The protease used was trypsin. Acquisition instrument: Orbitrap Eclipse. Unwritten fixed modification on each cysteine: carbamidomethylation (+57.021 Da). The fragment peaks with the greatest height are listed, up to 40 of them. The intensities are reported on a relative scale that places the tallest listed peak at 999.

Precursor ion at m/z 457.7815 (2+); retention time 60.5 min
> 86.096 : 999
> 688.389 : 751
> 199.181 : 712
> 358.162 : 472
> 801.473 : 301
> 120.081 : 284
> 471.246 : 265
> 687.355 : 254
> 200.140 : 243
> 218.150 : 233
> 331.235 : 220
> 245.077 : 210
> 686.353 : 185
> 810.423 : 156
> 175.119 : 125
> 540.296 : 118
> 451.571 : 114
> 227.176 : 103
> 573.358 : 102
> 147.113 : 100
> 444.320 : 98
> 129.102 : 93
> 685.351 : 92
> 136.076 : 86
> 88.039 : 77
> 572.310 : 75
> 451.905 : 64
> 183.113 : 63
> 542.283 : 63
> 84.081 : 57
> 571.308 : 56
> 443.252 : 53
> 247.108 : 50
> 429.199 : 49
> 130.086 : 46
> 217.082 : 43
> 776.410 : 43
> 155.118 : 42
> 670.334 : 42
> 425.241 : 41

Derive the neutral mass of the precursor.
Using (m/z − 1.00728) × 2, the mass is 913.548 Da.

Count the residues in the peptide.
8 amino acid residues.

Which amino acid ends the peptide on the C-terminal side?
K, that is, lysine.

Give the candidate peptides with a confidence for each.
LLDEIIAK, 99%

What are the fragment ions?
147.11 → y1
218.15 → y2
331.24 → y3
444.32 → y4
573.36 → y5
688.39 → y6
801.47 → y7
227.18 → b2
471.25 → b4
129.10 → y1-H2O
130.09 → y1-NH3
200.14 → y2-H2O
199.18 → a2
443.25 → a4
217.08 → int DE-CO
245.08 → int DE
358.16 → int LDE
84.08 → imm. K-NH3
86.10 → imm. L/I
88.04 → imm. D

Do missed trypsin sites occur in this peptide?
Missed cleavages: none.

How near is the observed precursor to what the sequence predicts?
The calculated m/z comes out at 457.7815, for an error of 0.0 ppm.

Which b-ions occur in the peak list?
b2 and b4.